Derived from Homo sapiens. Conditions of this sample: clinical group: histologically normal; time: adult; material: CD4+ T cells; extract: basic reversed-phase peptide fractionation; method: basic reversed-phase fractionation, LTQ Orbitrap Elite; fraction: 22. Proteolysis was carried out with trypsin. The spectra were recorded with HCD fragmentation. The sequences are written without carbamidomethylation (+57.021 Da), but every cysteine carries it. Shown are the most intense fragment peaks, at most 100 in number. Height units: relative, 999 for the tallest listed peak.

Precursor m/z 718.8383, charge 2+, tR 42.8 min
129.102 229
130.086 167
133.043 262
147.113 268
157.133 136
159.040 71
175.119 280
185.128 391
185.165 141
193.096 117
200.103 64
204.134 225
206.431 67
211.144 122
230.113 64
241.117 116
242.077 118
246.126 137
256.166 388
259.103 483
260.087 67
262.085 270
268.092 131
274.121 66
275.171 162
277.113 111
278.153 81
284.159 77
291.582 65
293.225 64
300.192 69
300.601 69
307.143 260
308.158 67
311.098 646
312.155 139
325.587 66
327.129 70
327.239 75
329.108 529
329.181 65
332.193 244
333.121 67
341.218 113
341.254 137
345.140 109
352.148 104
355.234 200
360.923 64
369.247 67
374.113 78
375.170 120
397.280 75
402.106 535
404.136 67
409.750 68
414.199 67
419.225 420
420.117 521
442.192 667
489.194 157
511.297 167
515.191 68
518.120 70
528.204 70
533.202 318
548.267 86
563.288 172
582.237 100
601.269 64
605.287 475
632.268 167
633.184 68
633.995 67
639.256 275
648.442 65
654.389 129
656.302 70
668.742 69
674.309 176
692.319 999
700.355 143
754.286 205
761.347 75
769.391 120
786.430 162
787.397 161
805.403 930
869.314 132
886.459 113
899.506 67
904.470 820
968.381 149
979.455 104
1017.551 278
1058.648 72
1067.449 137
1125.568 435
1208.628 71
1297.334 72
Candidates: {"[+43.0058]-DTCIVISGESGAGK": "99%"}
Modifications: carbamylation on the N-terminus
Formula: C57H97N17O24S
Calculated mass: 1435.6613 Da
Mass error: +0.5 ppm
Intensity explained: 44%
Measured neutral mass: 1435.662 Da
Stretches of unproven order: none
Fragment assignments:
y(1)	147.113
y(2)	204.134
y(3)	275.171
y(4)	332.193
y(5)	419.225
y(6)	548.267
y(7)	605.287
y(8)	692.319
y(9)	805.403
y(10)	904.470
y(11)	1017.551
b(1)	159.040
b(2)	260.087
b(3)	420.117
b(4)	533.202
b(5)	632.268
y(1)-H2O	129.102
y(1)-NH3	130.086
y(8)-H2O	674.309
y(9)-H2O	787.397
y(10)-H2O	886.459
b(2)-H2O	242.077
b(3)-H2O	402.106
b(4)-H2O	515.191
internal VIS	300.192
internal ESGA	345.140
internal TCI	375.170
Imm-C(cam)	133.043